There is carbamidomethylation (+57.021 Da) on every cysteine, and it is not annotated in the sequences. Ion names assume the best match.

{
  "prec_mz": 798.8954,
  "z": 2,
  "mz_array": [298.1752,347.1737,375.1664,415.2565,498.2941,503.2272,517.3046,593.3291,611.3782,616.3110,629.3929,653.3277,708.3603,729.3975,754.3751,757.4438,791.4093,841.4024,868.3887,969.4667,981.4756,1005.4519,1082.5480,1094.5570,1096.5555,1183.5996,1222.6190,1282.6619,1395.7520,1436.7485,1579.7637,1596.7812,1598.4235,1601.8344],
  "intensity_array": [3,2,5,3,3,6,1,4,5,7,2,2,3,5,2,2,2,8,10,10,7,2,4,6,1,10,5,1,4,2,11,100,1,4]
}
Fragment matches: 1596.7812 = prec, 868.3887 = y7, 616.3110 = b4, 981.4756 = y8, 1094.5570 = y9, 503.2272 = b3, 729.3975 = b5, 375.1664 = b2, 1222.6190 = y10, 593.3291 = y5, 708.3603 = y6, 1436.7485 = y11, 347.1737 = a2
Rank 1: CK(+86.04)QLICDPSYVK, probability 0.90
Formula: C69H113N17O22S2
Monoisotopic mass: 1595.7688 Da
Explained intensity: 66%
Backbone bonds with an ion: 7 of 11
Protein match: Rab GDP dissociation inhibitor beta (Gdi2, Q61598)
Protein positions: 277-288
Organism: Mus musculus

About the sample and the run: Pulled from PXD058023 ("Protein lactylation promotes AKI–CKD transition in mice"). The sample was prepared from Mus musculus. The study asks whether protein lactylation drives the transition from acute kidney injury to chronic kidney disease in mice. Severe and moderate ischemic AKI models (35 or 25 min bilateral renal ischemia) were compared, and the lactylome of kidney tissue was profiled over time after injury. Recorded for this sample: material: kidney. Proteins were cut into peptides with trypsin. The spectra were recorded on timsTOF Pro. Note that fragments of known charge are reported as if singly charged.